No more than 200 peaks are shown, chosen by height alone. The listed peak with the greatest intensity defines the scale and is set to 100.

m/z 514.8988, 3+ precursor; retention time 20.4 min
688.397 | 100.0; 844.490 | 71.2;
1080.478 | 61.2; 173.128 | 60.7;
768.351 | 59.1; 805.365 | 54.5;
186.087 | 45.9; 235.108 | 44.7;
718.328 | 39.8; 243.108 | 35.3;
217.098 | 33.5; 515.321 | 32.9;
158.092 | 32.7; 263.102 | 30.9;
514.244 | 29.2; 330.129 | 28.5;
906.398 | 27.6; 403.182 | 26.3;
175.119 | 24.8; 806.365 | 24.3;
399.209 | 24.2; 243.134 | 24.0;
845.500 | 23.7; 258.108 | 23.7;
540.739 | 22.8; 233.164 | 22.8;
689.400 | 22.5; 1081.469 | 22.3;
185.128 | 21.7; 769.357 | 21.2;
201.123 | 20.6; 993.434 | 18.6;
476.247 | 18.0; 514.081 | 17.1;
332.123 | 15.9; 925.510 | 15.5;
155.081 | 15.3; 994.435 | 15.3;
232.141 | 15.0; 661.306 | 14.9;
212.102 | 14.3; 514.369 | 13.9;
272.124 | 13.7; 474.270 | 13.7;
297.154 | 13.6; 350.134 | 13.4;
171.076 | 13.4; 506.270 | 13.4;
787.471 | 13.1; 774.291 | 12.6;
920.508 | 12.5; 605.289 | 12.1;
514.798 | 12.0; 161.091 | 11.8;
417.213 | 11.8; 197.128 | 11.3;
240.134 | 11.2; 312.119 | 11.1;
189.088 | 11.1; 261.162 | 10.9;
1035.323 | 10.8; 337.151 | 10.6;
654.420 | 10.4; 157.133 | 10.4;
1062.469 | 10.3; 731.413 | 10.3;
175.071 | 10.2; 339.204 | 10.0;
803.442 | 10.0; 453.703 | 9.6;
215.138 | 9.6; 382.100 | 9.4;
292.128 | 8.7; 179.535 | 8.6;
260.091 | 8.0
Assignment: FDSISSTSGFDHSR
Conf.: 99%
Also possible: none close
Mods: none
Theoretical neutral mass: 1541.6746 Da
Error: -0.1 ppm
Matched intensity: 31%
Precursor neutral mass: 1541.675 Da
Labelled peaks:
1080.478: y10
805.365: y7
235.108: a2
718.328: y6
158.092: y1-NH3
263.102: b2
906.398: y8
403.182: y7^2
175.119: y1
806.365: y7 isotope
399.209: y3
540.739: y10^2
993.434: y9
332.123: b3-H2O
994.435: y9 isotope
661.306: y5
350.134: b3
1062.469: y10-H2O
453.703: y8^2
292.128: int. SGF

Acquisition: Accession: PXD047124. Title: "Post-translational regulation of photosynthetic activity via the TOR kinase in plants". In terms of species, the sample is from Nicotiana benthamiana. Protease: trypsin. MS/MS on Q Exactive, fragmentation by HCD.